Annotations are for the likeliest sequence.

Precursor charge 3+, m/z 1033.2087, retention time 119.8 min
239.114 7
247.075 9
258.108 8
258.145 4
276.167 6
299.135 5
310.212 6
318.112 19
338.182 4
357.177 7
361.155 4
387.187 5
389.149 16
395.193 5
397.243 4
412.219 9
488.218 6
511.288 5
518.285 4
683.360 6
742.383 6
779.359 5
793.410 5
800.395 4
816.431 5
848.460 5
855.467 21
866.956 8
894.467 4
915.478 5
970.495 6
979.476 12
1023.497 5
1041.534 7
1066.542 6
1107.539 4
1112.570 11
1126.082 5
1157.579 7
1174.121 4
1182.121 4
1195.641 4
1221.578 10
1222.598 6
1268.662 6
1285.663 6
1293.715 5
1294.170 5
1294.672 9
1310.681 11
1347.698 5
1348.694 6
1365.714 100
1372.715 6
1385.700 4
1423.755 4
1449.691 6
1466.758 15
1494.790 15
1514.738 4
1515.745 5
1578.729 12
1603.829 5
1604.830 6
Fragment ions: 276.17: y2 +TR | 742.38: y6 | 855.47: y7 +L | 970.50: y8 +D | 1041.53: y9 +A | 1112.57: y10 +A | 1268.66: y12 +GV | 1365.71: y13 +P | 683.36: y13(2+) | 1466.76: y14 +T | 1603.83: y15 +H | 894.47: y17(2+) +IA | 1182.12: y22(2+) | 1294.17: y24(2+) +SH | 299.14: b3 +NSP | 412.22: b4 +L | 511.29: b5 +V | 848.46: b8 +SHL | 1195.64: b11 +SLF | 1310.68: b12 +D | 1423.76: b13 +I | 1494.79: b14 +A | 816.43: b15(2+) +H | 866.96: b16(2+) +T | 915.48: b17(2+) +P | 1347.70: y13-18 | 1348.69: y13-17 | 793.41: y15-18(2+) | 1285.66: y24-17(2+) | 395.19: b4-17 | 239.11: HT internal | 258.11: AAD internal | 310.21: PLV internal | 338.18: SHL internal | 357.18: VAAD internal | 387.19: ADLS internal | 397.24: SPLV internal | 1294.67: y24(2+) M+1 | 1604.83: y15 M+1
Interpretation: NSPLVSHLSLFDIAHTPGVAADLSHIETR
Certainty: secure, 99%
Mods: none
Molecular formula: C137H217N39O43
Monoisotopic mass: 3096.5992 Da
Share of listed intensity explained: 68%
Backbone bonds with an ion: 18 of 28
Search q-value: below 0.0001
Organism: Dicentrarchus labrax
Observed mass: 3096.604 Da
Residues whose order the peaks leave open: N1-P3, S6-H7, S9-F11, G18-V19, S24-E27, T28-R29

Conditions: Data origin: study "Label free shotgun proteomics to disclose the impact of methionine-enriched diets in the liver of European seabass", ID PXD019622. The sample was sourced from Dicentrarchus labrax. Recorded for this sample: material: liver; time: 85 days of feeding. Proteins were proteolysed with trypsin. Spectrometer: Q Exactive.